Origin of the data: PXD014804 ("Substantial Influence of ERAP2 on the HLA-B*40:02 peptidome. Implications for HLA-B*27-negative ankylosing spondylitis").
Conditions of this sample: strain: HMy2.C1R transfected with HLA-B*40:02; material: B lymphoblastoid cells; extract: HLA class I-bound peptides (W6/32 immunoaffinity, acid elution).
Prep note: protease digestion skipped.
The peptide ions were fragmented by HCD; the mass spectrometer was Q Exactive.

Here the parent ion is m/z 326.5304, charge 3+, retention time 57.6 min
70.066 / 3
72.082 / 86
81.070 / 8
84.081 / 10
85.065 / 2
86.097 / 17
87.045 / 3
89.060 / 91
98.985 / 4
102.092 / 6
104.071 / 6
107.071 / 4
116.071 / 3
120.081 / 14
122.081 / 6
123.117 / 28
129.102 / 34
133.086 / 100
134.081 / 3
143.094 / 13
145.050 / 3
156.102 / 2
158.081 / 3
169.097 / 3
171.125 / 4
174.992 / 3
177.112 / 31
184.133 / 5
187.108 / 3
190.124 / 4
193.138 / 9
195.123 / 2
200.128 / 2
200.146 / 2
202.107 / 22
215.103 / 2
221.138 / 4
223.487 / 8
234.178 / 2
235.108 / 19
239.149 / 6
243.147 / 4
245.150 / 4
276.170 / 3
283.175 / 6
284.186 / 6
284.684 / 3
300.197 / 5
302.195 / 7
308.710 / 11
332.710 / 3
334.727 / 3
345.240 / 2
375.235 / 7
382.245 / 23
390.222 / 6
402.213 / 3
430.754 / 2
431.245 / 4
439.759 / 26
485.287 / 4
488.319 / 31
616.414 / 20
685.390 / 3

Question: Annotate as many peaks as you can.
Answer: 72.082 [Imm-V]; 84.081 [Imm-K-NH3]; 86.097 [Imm-L/I]; 120.081 [Imm-F]; 187.108 [a2]; 215.103 [b2]; 300.197 [y5-NH3(2+)]; 308.710 [y5(2+)]; 375.235 [y3]; 382.245 [y6(2+)]; 430.754 [b7(2+)]; 431.245 [y7-NH3(2+)]; 439.759 [y7(2+)]; 488.319 [y4]; 616.414 [y5]

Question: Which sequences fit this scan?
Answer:
1. VDFKIRTV (0.99)

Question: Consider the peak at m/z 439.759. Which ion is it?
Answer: That's y7(2+) at m/z 439.759, in other words the last 7 residues (DFKIRTV), charge 2+.